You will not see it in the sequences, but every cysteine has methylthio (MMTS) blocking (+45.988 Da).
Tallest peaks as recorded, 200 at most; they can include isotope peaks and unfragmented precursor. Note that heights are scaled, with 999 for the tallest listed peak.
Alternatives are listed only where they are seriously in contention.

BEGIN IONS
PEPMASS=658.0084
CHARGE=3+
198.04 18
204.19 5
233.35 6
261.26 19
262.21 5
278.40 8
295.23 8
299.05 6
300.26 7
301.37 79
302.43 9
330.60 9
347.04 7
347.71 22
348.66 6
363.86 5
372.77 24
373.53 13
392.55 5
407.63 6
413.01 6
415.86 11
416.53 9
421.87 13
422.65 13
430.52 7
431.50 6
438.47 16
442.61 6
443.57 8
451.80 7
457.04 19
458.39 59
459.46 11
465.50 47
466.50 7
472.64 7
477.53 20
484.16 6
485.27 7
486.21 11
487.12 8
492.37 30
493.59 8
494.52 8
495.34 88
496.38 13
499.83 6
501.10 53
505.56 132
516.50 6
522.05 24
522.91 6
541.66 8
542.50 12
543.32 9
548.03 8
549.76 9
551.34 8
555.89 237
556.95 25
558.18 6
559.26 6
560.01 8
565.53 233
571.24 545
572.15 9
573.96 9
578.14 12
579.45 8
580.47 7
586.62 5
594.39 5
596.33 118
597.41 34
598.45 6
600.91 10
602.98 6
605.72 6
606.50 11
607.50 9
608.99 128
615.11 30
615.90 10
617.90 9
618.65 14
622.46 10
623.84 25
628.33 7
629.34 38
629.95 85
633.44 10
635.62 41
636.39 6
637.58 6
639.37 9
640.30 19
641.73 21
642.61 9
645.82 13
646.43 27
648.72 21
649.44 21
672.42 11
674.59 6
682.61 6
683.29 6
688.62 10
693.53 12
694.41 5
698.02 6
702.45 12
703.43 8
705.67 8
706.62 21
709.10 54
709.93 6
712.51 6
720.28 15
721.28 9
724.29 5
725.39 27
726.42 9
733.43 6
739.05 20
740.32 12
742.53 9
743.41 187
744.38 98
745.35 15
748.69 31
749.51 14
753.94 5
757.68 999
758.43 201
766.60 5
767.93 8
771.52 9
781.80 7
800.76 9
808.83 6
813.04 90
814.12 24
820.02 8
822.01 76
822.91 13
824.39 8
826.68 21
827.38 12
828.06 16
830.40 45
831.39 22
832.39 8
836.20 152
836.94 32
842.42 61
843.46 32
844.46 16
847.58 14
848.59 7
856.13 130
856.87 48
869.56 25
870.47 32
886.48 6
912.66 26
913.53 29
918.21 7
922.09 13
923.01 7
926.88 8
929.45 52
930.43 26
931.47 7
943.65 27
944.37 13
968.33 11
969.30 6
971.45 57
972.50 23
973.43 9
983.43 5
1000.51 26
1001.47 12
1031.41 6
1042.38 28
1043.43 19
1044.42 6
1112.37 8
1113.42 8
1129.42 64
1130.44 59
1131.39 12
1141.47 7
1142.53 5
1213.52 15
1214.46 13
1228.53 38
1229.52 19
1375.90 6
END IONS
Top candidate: FLSQ[Ammonia-loss]PFQVAEVFTGHPGK, more likely than not; or FLSQPFQ[Ammonia-loss]VAEVFTGHPGK, less likely
The site of the modification is ambiguous.
Interpreted peaks (best match): y3 +PGK at 301.37; y5 +GH at 495.34; y6 +T at 596.33; y7 +F at 743.41; y8 +V at 842.42; y9 +E at 971.45; y10 +A at 1042.38; y10 2+ at 522.05; y11 2+ +V at 571.24; y12 2+ +Q at 635.62; y13 2+ +F at 709.10; y14 2+ +P at 757.68; y14 3+ at 505.56; y15 2+ +Q[Ammonia-loss] at 813.04; y16 2+ +S at 856.13; y17 3+ +L at 608.99; b15 2+ at 836.20; y7-H2O at 725.39; y16-H2O 3+ or b10 2+ at 565.53; y5 isotope at 496.38; y6 isotope at 597.41; y7-H2O isotope at 726.42; y7 isotope at 744.38; y8 isotope at 843.46; y9 isotope at 972.50; y10 isotope at 1043.43

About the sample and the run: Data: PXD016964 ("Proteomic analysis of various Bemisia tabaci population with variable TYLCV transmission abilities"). The sample is from Bemisia tabaci. Recorded for this sample: material: whole adult insects; medium: cotton seedlings. Digest: trypsin. Instrument: LTQ Orbitrap Velos. Expect fragment mass errors of up to 0.5 m/z.